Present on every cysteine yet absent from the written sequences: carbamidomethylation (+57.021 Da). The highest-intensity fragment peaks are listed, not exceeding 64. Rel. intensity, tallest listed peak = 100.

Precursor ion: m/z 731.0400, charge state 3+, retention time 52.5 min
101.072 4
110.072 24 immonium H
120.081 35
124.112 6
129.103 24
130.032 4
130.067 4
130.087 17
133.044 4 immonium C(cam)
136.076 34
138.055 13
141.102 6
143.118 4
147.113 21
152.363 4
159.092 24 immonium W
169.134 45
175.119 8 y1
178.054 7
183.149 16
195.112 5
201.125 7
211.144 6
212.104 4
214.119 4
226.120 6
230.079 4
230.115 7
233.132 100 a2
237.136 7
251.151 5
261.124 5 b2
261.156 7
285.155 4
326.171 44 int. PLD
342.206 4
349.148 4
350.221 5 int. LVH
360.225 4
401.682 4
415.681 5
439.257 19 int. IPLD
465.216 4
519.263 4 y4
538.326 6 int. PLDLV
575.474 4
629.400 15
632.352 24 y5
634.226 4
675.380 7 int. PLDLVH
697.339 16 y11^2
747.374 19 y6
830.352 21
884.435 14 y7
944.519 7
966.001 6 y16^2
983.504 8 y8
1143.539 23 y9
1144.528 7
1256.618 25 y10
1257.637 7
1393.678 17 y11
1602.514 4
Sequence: M(ox)IPLDLVHLCVHDLSAWR (0.99)
Elemental formula: C98H155N27O26S2; Precursor mass error: -4.4 ppm; Bond coverage: 10 of 17; Species: Homo sapiens; Neutral mass: 2190.098 Da; Order not fixed by the main ion series: M1-I2, P3-V7, S15-W17

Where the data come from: Organism of origin: Homo sapiens. Experimental condition: material: ejaculated spermatozoa. The enzyme used for digestion was trypsin. Fragmentation = HCD.